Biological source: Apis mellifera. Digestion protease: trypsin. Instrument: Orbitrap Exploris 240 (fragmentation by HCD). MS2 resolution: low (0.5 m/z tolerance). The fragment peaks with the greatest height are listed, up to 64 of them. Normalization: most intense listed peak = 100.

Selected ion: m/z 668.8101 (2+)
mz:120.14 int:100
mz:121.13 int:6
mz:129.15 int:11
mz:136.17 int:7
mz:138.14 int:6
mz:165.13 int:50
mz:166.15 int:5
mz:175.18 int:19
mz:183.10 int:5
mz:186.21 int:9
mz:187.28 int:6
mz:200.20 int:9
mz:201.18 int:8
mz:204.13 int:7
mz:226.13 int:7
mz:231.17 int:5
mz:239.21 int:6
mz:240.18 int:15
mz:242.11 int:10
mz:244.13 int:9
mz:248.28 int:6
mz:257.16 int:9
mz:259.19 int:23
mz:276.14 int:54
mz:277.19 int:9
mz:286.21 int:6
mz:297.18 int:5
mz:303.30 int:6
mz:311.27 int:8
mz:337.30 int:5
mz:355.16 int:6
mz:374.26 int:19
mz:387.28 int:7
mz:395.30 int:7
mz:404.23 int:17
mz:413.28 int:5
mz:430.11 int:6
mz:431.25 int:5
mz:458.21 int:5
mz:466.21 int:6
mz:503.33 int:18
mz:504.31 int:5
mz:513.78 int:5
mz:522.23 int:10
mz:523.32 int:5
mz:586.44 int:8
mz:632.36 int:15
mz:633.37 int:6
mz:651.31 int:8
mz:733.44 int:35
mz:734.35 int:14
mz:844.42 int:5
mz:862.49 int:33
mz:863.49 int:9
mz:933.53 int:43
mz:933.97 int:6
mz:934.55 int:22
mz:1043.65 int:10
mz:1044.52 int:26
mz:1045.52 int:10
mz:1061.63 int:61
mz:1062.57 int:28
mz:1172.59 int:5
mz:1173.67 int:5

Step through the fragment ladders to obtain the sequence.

The 2+ precursor at m/z 668.8101 corresponds to a neutral mass of 1335.606 Da.

For the y series, read from the C-terminus and start from water plus a proton (19.018):
y1 175.18: +156.16 = R
y2 303.30: +128.12 = K/Q
y3 374.26: +70.96 = A
y4 503.33: +129.07 = E
y5 632.36: +129.03 = E
y6 733.44: +101.08 = T
y7 862.49: +129.05 = E
y8 933.53: +71.04 = A
y9 1061.63: +128.10 = K/Q
Gap from the last y ion to MH+: 274.98 = maybe F + K/Q, or K/Q + M(+15.99); order not shown

b ions, from the N-terminus, starting at a proton (1.007):
b2 276.14: +275.13 = maybe F + K/Q, or K/Q + M(+15.99); order not shown
b3 404.23: +128.09 = K/Q

Sequence with mass gaps: {275.13}(K/Q)AETEEA(K/Q)R.

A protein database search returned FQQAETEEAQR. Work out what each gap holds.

275.13 Da is FQ, whose residues add up to 275.127.
Total: 1335.606 Da calculated, 1335.606 Da from the precursor.

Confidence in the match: 0.99
Annotated peaks:
| m/z | ion |
|---|---|
| 175.18 | y1 |
| 303.30 | y2 |
| 374.26 | y3 |
| 503.33 | y4 |
| 632.36 | y5 |
| 733.44 | y6 |
| 862.49 | y7 |
| 933.53 | y8 |
| 1061.63 | y9 |
| 276.14 | b2 |
| 404.23 | b3 |
| 286.21 | y2-NH3 |
| 844.42 | y7-H2O |
| 1044.52 | y9-NH3 |
| 1172.59 | y10-NH3 |
| 259.19 | b2-NH3 |
| 387.28 | b3-NH3 |
| 458.21 | b4-NH3 |
| 248.28 | a2 |
| 586.44 | y10-H2O++ or b5-H2O |
| 504.31 | y4 M+1 |
| 633.37 | y5 M+1 |
| 734.35 | y6 M+1 |
| 863.49 | y7 M+1 |
| 1045.52 | y9-NH3 M+1 |
| 1062.57 | y9 M+1 |
| 1173.67 | y10-NH3 M+1 |